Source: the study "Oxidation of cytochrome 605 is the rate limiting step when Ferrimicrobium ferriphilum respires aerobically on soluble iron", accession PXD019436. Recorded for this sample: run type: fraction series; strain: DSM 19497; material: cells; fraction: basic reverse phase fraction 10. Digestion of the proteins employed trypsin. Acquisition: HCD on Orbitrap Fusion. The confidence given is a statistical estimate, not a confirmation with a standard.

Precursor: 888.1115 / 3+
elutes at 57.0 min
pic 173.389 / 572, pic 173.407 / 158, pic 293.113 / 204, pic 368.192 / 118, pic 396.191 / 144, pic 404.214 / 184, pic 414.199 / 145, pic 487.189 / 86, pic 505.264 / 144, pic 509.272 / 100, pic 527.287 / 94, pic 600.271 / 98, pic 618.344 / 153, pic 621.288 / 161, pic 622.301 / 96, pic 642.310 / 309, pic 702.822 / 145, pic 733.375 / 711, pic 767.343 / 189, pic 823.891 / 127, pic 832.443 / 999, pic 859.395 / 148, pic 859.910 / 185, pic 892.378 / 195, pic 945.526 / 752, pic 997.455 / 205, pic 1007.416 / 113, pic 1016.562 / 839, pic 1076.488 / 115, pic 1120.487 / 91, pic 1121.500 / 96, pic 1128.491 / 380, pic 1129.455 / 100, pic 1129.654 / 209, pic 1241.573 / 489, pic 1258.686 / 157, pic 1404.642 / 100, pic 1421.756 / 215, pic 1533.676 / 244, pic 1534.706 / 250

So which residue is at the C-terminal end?
K = lysine.

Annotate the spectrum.
293.11 is internal YE | 396.19 is b5-H2O | 404.21 is y4 | 414.20 is b5 | 487.19 is internal PEEM | 505.26 is y5 | 509.27 is b6-H2O | 527.29 is b6 | 600.27 is internal PEEMI | 618.34 is y6 | 642.31 is b7 | 733.38 is y7 | 832.44 is y8 | 945.53 is y9 | 997.46 is b10 | 1016.56 is y10 | 1128.49 is b11 | 1129.65 is y11 | 1241.57 is b12 | 1258.69 is y12 | 1404.64 is b13 | 1421.76 is y13 | 1533.68 is b14

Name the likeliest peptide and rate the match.
EAGGVLDPEEMIYELAIVDLTDAAK, probability 0.99

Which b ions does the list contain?
b5, b6, b7, b10, b11, b12, b13 and b14.

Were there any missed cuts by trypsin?
Missed cleavages: none.